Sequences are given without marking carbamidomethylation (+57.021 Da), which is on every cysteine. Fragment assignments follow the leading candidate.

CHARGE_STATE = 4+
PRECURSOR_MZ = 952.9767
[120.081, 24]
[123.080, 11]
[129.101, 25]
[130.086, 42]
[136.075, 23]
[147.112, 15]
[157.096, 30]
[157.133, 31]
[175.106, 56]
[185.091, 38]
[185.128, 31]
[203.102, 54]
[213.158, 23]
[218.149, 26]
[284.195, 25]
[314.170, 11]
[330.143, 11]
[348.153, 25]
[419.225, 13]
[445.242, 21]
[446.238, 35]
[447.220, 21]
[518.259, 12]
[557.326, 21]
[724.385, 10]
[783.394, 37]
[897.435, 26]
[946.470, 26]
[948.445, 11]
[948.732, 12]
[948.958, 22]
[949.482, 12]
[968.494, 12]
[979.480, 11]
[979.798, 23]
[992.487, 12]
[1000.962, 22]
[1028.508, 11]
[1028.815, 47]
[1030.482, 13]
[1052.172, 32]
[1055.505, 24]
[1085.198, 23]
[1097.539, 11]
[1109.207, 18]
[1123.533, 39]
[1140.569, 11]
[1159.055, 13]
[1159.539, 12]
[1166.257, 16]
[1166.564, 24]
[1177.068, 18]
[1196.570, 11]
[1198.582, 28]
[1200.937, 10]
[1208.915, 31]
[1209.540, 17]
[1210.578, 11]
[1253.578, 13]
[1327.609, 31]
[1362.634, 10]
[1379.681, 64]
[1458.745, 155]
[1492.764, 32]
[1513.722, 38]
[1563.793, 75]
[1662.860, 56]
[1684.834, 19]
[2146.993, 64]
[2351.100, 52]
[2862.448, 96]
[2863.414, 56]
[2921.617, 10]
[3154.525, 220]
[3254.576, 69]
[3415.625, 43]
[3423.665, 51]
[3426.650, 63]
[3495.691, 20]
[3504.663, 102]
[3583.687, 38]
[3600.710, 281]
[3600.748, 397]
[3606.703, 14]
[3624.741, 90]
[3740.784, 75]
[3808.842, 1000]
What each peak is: no ion series assigned
Putative peptide: unknown

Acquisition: The study covers Homo sapiens and Mus musculus. Sample conditions: method: HCD, Orbitrap MS/MS peak list (MaxQuant). Proteolysis was carried out with trypsin. Processing: isotope clusters collapsed and converted to charge 1; other peaks left as measured.